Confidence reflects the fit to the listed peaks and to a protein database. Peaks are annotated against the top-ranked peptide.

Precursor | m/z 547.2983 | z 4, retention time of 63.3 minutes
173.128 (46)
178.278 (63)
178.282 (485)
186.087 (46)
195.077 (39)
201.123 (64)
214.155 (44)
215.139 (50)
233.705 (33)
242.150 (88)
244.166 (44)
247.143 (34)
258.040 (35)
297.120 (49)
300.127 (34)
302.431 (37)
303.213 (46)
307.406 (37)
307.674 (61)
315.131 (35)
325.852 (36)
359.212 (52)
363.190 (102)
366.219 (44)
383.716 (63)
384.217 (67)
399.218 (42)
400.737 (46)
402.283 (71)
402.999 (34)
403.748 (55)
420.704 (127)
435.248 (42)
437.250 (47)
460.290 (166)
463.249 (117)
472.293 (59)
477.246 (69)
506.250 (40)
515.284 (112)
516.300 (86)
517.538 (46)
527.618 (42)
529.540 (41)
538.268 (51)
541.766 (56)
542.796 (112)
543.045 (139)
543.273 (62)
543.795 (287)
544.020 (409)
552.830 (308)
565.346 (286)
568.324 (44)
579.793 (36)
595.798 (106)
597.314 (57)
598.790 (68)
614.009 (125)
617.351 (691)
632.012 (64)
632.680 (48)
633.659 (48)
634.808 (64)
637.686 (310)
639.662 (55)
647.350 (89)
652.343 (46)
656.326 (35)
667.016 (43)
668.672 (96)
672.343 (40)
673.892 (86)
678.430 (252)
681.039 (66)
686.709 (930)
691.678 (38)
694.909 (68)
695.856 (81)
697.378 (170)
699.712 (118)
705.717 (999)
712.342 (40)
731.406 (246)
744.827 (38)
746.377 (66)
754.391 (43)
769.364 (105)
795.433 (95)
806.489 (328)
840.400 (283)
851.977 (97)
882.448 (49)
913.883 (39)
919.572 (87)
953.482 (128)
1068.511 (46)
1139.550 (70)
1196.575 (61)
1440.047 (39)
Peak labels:
- 303.213: y2
- 402.283: y3
- 565.346: y4
- 678.430: y5
- 806.489: y6
- 403.748: y6^2
- 919.572: y7
- 460.290: y7^2
- 552.830: y9^2
- 617.351: y10^2
- 673.892: y11^2
- 731.406: y12^2
- 795.433: y13^2
- 851.977: y14^2
- 568.324: y14^3
- 614.009: y15^3
- 637.686: y16^3
- 686.709: y17^3
- 515.284: y17^4
- 705.717: y18^3
- 529.540: y18^4
- 597.314: b6
- 363.190: b7^2
- 840.400: b8
- 420.704: b8^2
- 953.482: b9
- 477.246: b9^2
- 541.766: b10^2
- 1139.550: b11
- 542.796: parent-H2O^4
- 543.045: parent-NH3^4
- 186.087: int GQ
- 214.155: int LQ-CO
- 242.150: int LQ
- 297.120: int EGQ-H2O
- 315.131: int EGQ
Interpretation: AGFAHLQDLEGQIQIYVRK, probability 0.99
Error: -0.1 ppm | Intensity explained: 59% | Bond coverage: 17 of 18 | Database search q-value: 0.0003 | Protein: Lysine--tRNA ligase (lysS, P37477) | Residues the ladder does not order: R18-K19

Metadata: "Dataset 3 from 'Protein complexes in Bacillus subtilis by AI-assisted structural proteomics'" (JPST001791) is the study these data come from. Derived from Bacillus subtilis subsp. subtilis str. 168. In-cell crosslinking mass spectrometry with the cleavable crosslinker DSSO was used to map protein-protein interactions in Bacillus subtilis. For this dataset the soluble proteome of crosslinked cells was separated by protein size exclusion chromatography into pools, each digested, with crosslinked peptides enriched and fractionated by cation exchange and peptide size exclusion chromatography before LC-MS; results were used to validate AlphaFold-Multimer models. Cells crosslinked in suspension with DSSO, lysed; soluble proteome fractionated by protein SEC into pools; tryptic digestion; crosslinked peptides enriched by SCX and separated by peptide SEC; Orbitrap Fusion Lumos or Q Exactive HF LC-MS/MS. Sample details: strain: 168; material: cells, soluble proteome; treatment: in-cell crosslinking with DSSO; extract: crosslinked peptides enriched by cation exchange and size exclusion chromatography. Proteins were digested with trypsin. What were the spectra measured on? Orbitrap Fusion Lumos.